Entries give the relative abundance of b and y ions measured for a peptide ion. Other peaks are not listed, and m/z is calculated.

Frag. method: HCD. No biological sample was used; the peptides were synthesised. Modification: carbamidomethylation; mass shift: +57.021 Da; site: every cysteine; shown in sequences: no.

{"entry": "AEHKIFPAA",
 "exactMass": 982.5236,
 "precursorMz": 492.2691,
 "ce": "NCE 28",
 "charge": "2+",
 "mz": [161.092, 201.087, 258.145, 338.146, 363.700, 392.229, 405.213, 412.227, 447.745, 456.751, 466.241, 579.325, 646.392, 726.393, 783.451, 823.446, 894.483],
 "RelativeIntensity": [6, 21, 100, 28, 10, 94, 21, 46, 89, 24, 18, 35, 19, 78, 37, 4, 8],
 "annotation": ["y2", "b2", "y3", "b3", "b6++", "y7++", "y4", "b7++", "b8++", "y8++", "b4", "b5", "y6", "b6", "y7", "b7", "b8"]}

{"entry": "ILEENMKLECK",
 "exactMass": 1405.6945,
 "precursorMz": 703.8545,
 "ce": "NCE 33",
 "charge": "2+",
 "mz": [147.113, 227.175, 307.143, 356.218, 436.186, 461.728, 526.249, 549.270, 590.770, 599.304, 647.312, 677.365, 730.344, 808.406, 858.439, 922.448, 971.523, 1051.491, 1100.566, 1180.534, 1260.596, 1293.618],
 "RelativeIntensity": [24, 100, 90, 20, 23, 8, 19, 51, 50, 8, 79, 41, 6, 25, 8, 41, 9, 46, 11, 92, 2, 16],
 "annotation": ["y1", "b2", "y2", "b3", "y3", "y7++", "y8++", "y4", "y9++", "b5", "y10++", "y5", "b6", "y6", "b7", "y7", "b8", "y8", "b9", "y9", "b10", "y10"]}

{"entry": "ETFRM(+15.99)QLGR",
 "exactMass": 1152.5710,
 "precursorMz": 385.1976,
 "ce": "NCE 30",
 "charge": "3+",
 "mz": [175.119, 231.098, 232.140, 345.224, 388.713, 462.248, 473.283, 512.771, 620.318],
 "RelativeIntensity": [30, 2, 100, 63, 32, 36, 20, 12, 6],
 "annotation": ["y1", "b2", "y2", "y3", "y6++", "y7++", "y4", "y8++", "y5"]}

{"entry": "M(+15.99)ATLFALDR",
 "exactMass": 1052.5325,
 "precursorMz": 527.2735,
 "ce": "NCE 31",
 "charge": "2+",
 "mz": [175.119, 219.080, 290.146, 311.171, 320.127, 403.230, 433.212, 474.267, 621.336, 734.420, 835.467, 906.504],
 "RelativeIntensity": [33, 85, 12, 3, 24, 16, 3, 50, 100, 66, 82, 19],
 "annotation": ["y1", "b2", "y2", "y5++", "b3", "y3", "b4", "y4", "y5", "y6", "y7", "y8"]}

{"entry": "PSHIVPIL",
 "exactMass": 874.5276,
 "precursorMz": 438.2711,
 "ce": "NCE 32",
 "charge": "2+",
 "mz": [132.102, 218.121, 245.186, 267.655, 316.182, 322.151, 342.239, 435.235, 534.303, 631.356, 744.440],
 "RelativeIntensity": [44, 1, 8, 17, 30, 51, 16, 68, 100, 23, 10],
 "annotation": ["y1", "b4++", "y2", "b5++", "b6++", "b3", "y3", "b4", "b5", "b6", "b7"]}

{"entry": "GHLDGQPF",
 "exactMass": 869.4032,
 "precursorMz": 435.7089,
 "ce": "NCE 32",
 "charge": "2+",
 "mz": [166.086, 195.088, 263.139, 308.172, 423.199, 480.220, 563.246, 608.279, 705.331],
 "RelativeIntensity": [25, 44, 100, 21, 12, 20, 3, 44, 4],
 "annotation": ["y1", "b2", "y2", "b3", "b4", "b5", "y5", "b6", "b7"]}

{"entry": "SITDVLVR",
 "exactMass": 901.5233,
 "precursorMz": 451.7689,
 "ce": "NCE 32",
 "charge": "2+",
 "mz": [175.119, 201.123, 274.187, 387.271, 486.340, 601.367, 702.414],
 "RelativeIntensity": [16, 17, 4, 12, 40, 21, 100],
 "annotation": ["y1", "b2", "y2", "y3", "y4", "y5", "y6"]}

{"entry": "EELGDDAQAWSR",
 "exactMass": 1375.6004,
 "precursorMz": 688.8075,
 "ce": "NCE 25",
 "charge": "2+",
 "mz": [175.119, 259.092, 262.151, 372.177, 429.198, 448.230, 474.712, 503.223, 519.267, 544.225, 559.765, 624.286, 647.326, 659.252, 718.363, 730.289, 833.390, 858.348, 929.385, 948.417, 1005.438, 1115.464, 1118.522],
 "RelativeIntensity": [10, 81, 58, 12, 3, 48, 1, 5, 67, 4, 74, 3, 43, 3, 37, 3, 43, 3, 4, 28, 100, 2, 43],
 "annotation": ["y1", "b2", "y2", "b3", "b4", "y3", "y8++", "y9++", "y4", "b5", "y10++", "y11++", "y5", "b6", "y6", "b7", "y7", "b8", "b9", "y8", "y9", "b10", "y10"]}

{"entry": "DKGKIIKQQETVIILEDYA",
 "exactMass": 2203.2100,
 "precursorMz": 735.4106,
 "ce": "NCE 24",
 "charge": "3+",
 "mz": [253.118, 368.145, 497.188, 542.330, 610.272, 655.414, 684.896, 723.356, 741.438, 797.980, 854.522, 919.043, 976.557, 1058.088],
 "RelativeIntensity": [22, 5, 3, 1, 4, 3, 9, 2, 37, 62, 28, 21, 100, 2],
 "annotation": ["y2", "y3", "y4", "b5", "y5", "b6", "b12++", "y6", "b13++", "b14++", "b15++", "b16++", "b17++", "b18++"]}

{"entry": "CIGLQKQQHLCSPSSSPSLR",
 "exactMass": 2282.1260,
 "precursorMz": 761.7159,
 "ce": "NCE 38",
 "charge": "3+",
 "mz": [175.119, 274.122, 331.143, 444.228, 472.288, 547.282, 559.320, 646.352, 733.384, 830.437, 856.431, 917.469, 920.460, 956.498, 1005.513, 1077.499, 1190.583, 1327.642, 1455.701],
 "RelativeIntensity": [45, 45, 67, 7, 22, 17, 10, 18, 20, 91, 20, 63, 7, 8, 24, 100, 53, 17, 5],
 "annotation": ["y1", "b2", "b3", "b4", "y4", "b9++", "y5", "y6", "y7", "y8", "y15++", "y9", "y16++", "b8", "y18++", "y10", "y11", "y12", "y13"]}

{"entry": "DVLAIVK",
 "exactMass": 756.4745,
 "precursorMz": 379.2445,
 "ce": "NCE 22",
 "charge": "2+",
 "mz": [147.113, 215.103, 246.181, 272.197, 321.731, 328.187, 359.265, 399.224, 430.302, 543.386],
 "RelativeIntensity": [3, 27, 7, 2, 1, 3, 5, 2, 21, 100],
 "annotation": ["y1", "b2", "y2", "y5++", "y6++", "b3", "y3", "b4", "y4", "y5"]}

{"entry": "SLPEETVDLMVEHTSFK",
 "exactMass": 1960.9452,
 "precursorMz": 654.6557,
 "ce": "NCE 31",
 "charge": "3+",
 "mz": [147.113, 201.123, 294.181, 310.164, 374.685, 381.213, 424.219, 482.261, 489.739, 546.281, 556.261, 603.795, 619.320, 703.853, 748.362, 756.377, 768.374, 832.895, 847.431, 881.422, 978.471, 1091.555, 1206.582, 1305.651, 1406.698, 1535.741, 1664.784],
 "RelativeIntensity": [33, 64, 13, 9, 7, 22, 18, 40, 18, 24, 16, 13, 60, 24, 93, 11, 47, 38, 100, 80, 71, 31, 64, 18, 16, 11, 2],
 "annotation": ["y1", "b2", "y2", "y5++", "y6++", "y3", "y7++", "y4", "y8++", "y9++", "b5", "y10++", "y5", "y12++", "y6", "b7", "y13++", "y14++", "y7", "y15++", "y8", "y9", "y10", "y11", "y12", "y13", "y14"]}

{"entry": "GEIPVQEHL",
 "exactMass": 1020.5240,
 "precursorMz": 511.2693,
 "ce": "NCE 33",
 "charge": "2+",
 "mz": [132.102, 187.071, 269.161, 300.155, 361.695, 398.203, 526.262, 625.330, 722.383, 835.467],
 "RelativeIntensity": [10, 37, 29, 6, 47, 13, 17, 15, 100, 6],
 "annotation": ["y1", "b2", "y2", "b3", "y6++", "y3", "y4", "y5", "y6", "y7"]}